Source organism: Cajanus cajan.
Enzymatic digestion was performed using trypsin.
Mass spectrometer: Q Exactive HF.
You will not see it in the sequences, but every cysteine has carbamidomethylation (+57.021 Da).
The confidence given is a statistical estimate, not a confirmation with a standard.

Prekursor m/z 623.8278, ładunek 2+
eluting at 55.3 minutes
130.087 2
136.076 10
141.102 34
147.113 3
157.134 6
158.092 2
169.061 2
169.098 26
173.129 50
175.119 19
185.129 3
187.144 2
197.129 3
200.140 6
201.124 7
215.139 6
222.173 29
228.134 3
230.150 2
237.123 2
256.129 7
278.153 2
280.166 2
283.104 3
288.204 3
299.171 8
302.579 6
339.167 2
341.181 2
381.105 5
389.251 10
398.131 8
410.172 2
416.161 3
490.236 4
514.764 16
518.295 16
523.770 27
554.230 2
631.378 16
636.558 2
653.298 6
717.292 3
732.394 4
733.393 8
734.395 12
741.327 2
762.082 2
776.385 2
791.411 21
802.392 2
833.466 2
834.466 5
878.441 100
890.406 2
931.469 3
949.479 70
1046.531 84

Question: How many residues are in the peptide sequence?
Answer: Peptide length = 11 residues.

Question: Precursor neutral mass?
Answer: Using (m/z − 1.00728) × 2, the mass is 1245.641 Da.

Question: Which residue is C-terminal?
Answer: Arginine, R.

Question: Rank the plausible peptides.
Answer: {"TVPASCLETIR": "99%"}

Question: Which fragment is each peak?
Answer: 175.119 [y1+] | 288.204 [y2+] | 389.251 [y3+] | 518.295 [y4+] | 631.378 [y5+] | 791.411 [y6+] | 878.441 [y7+] | 949.479 [y8+] | 1046.531 [y9+] | 523.770 [y9++] | 201.124 [b2+] | 158.092 [y1-NH3+] | 931.469 [y8-H2O+] | 514.764 [y9-H2O++] | 280.166 [b3-H2O+] | 173.129 [a2+] | 141.102 [internal PA-CO] | 169.098 [internal PA] | 187.144 [internal TI-CO] | 197.129 [internal VP] | 215.139 [internal TI] | 256.129 [internal PAS] | 416.161 [internal PASC]

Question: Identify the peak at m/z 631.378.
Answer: m/z 631.378 corresponds to y5+, i.e. the last 5 residues (LETIR), charge 1+.

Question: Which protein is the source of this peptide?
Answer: Carbamoyl-phosphate synthase large chain (KK1_014037, A0A151SV23), residues 802 to 812.

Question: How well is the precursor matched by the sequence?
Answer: From the calculated m/z, 623.8266, an error of +1.9 ppm follows.